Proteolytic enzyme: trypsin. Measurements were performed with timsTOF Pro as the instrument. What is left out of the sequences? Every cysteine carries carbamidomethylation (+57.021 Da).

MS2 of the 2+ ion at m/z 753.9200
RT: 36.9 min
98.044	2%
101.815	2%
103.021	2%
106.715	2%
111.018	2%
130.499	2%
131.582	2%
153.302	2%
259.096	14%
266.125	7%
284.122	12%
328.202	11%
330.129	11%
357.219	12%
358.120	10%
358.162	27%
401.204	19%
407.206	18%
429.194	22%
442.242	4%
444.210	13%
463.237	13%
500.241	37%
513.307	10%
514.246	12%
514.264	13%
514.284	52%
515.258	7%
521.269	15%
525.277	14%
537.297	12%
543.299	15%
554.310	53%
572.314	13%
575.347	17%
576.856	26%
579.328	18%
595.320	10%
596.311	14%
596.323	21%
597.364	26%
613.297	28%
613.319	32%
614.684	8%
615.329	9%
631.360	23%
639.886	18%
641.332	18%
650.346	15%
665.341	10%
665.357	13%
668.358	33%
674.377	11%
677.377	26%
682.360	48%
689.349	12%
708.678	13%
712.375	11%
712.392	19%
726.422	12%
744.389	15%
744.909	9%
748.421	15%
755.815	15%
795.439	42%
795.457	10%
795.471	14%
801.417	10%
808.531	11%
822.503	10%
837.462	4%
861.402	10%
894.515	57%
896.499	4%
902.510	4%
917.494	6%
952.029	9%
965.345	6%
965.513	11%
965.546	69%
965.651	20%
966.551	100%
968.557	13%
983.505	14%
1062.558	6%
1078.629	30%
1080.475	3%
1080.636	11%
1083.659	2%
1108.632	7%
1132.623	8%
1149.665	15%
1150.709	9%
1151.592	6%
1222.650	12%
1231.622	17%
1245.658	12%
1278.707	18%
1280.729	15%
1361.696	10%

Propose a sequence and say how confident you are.
1. VEEAIAVLQAHQAK, 0.99

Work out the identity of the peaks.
[(330.129, "int. EEA"), (358.162, "b3"), (401.204, "a4"), (429.194, "b4"), (554.310, "y5"), (572.314, "b11-H2O^2+"), (575.347, "y11^2+"), (595.320, "b6-H2O"), (613.319, "b6"), (631.360, "y12-NH3^2+"), (665.341, "y6-NH3"), (682.360, "y6"), (712.392, "b7"), (744.909, "precursor-H2O^2+"), (795.439, "y7"), (894.515, "y8"), (965.546, "y9"), (1078.629, "y10"), (1149.665, "y11"), (1278.707, "y12")]

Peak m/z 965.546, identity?
The peak at m/z 965.546 is y9: the last 9 residues (AVLQAHQAK), charge 1+.